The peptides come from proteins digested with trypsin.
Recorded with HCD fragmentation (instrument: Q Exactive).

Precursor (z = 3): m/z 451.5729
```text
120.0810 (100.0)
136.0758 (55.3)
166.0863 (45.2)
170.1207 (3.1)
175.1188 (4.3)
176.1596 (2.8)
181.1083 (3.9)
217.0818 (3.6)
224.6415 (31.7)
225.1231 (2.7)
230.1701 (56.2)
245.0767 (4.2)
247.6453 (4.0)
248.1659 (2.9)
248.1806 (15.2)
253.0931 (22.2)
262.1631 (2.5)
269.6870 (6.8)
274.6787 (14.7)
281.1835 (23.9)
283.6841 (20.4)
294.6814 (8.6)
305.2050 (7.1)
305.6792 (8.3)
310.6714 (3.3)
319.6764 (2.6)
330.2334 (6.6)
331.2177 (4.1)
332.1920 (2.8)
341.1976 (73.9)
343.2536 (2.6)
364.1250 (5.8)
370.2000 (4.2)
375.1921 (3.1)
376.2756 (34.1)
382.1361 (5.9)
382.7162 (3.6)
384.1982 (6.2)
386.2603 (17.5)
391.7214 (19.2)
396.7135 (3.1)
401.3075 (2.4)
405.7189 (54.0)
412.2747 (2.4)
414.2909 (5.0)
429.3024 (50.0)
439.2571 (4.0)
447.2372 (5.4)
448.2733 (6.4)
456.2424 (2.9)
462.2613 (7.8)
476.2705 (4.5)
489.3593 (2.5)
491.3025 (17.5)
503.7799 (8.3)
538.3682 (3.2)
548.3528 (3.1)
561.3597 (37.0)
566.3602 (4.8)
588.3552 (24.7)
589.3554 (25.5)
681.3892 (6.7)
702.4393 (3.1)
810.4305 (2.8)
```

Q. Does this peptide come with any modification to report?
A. Yes, the peptide carries a TMT 6/10/11-plex tag on K2.

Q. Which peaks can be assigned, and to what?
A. 120.0810 [imm. F], 341.1976 [b4(2+)], 230.1701 [tag ion], 136.0758 [imm. Y], 405.7189 [b5(2+)], 429.3024 [b2], 166.0863 [y1], 253.0931 [internal-HD], 283.6841 [b3(2+)], 274.6787 [b3-18(2+)], 503.7799 [b7-18(2+)], 462.2613 [b6(2+)], 681.3892 [b4], 382.1361 [internal-HDE], 364.1250 [internal-HDE-18], 566.3602 [b3], 245.0767 [internal-DE], 217.0818 [internal-DE-28], 538.3682 [a3], 396.7135 [b5-18(2+)], 548.3528 [b3-18], 332.1920 [b4-18(2+)], 810.4305 [b5], 401.3075 [a2], 412.2747 [b2-17]

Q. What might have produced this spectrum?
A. AK[+229.1629]HDELTYF
Confidence: 98%

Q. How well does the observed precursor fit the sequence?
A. Computed m/z 451.5731, giving -0.5 ppm error.